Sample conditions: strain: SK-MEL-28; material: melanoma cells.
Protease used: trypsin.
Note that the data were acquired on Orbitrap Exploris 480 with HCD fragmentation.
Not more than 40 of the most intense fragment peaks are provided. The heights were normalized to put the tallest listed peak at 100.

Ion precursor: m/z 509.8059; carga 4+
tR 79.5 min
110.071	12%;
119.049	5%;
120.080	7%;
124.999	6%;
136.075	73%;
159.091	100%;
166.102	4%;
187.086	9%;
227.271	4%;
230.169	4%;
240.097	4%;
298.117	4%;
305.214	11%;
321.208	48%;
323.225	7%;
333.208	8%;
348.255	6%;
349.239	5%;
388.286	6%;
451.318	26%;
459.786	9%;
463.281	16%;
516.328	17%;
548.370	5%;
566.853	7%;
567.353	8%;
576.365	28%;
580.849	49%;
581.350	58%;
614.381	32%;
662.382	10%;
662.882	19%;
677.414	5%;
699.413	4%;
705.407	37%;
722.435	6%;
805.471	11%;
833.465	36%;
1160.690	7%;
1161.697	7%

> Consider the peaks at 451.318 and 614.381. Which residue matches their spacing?
The residue matching the gap of 163.063 is tyrosine (Y), residue mass 163.063.

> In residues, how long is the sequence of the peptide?
12 amino acid residues.

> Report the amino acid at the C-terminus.
K (lysine).

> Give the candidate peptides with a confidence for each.
1. (+304.21)-RTIATALEYVYK(+304.21) | very high

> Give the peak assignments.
{"451.318": "y1", "614.381": "y2", "459.786": "b6++", "516.328": "b7++", "1160.690": "b8", "580.849": "b8++", "662.382": "b9++", "136.075": "imm Y", "305.214": "tag ion", "581.350": "b8++ iso1", "1161.697": "b8 iso1"}

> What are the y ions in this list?
y1 and y2.

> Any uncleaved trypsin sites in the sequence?
The sequence shows 1: after R1.

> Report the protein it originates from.
Biogenesis of lysosome-related organelles complex 1 subunit 1 (BLOC1S1, P78537), residues 134 to 145.

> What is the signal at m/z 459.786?
Identity of m/z 459.786: b6++ - the first 6 residues (RTIATA), charge 2+.